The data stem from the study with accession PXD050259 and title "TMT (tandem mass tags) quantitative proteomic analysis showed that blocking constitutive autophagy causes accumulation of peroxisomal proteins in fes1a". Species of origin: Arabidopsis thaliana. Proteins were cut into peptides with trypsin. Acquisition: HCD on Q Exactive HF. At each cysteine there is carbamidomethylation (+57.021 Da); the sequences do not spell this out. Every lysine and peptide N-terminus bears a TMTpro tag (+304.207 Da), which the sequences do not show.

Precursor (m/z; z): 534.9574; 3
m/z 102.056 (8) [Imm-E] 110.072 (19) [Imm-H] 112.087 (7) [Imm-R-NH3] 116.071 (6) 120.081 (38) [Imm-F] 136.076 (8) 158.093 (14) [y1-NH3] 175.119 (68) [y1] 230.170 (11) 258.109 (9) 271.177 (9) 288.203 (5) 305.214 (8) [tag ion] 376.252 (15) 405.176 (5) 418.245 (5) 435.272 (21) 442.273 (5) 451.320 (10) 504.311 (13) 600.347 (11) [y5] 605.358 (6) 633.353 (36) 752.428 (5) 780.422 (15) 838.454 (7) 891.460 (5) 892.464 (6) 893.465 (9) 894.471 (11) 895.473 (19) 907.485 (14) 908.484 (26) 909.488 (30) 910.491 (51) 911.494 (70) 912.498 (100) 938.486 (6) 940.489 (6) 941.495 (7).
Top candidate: DLFEGHPISQR [60%]
Measured neutral mass: 1601.850 Da